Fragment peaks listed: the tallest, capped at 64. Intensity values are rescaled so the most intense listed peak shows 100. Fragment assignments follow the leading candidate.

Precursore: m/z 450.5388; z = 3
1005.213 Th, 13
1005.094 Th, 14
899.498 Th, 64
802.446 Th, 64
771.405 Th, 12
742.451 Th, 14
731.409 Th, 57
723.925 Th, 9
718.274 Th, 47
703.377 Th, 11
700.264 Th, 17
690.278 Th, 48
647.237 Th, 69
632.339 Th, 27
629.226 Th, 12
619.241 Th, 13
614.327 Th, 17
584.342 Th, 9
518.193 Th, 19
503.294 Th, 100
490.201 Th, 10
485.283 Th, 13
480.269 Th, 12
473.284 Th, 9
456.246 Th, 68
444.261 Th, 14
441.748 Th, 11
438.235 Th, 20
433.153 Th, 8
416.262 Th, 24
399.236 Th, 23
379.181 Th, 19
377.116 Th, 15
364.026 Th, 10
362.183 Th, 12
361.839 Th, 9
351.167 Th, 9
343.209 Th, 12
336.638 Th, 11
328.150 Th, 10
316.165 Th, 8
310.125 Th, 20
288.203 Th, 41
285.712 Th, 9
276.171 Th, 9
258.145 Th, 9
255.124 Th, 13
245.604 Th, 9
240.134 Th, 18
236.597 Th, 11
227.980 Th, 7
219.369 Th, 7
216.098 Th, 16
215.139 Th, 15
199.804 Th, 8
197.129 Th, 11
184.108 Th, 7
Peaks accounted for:
| m/z | ion |
|---|---|
| 288.20 | y2+ +LR |
| 416.26 | y3+ +Q |
| 503.29 | y4+ +S |
| 632.34 | y5+ +E |
| 703.38 | y6+ +A |
| 518.19 | b4+ |
| 647.24 | b5+ +E |
| 718.27 | b6+ +A |
| 399.24 | y3-NH3+ |
| 485.28 | y4-H2O+ |
| 614.33 | y5-H2O+ |
| 629.23 | b5-H2O+ |
| 700.26 | b6-H2O+ |
| 490.20 | a4+ |
| 619.24 | a5+ |
| 690.28 | a6+ |
Candidate: EIHNEAESQLR with an aluminium ion in place of three protons (+23.958 Da) (unlocalised)
Reliability: 0.90
Protein: Fatty acid synthase subunit alpha (FAS2, P19097); Residues: 1492-1502; Precursor neutral mass: 1348.595 Da

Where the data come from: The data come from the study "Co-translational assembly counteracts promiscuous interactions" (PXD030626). Species: Saccharomyces cerevisiae. Experimental condition: material: affinity pull-down eluate. Protease used: trypsin. MS instrument: Orbitrap Fusion Lumos. Peaks come from MaxQuant's processed lists, in which most multiply charged fragments are given as 1+.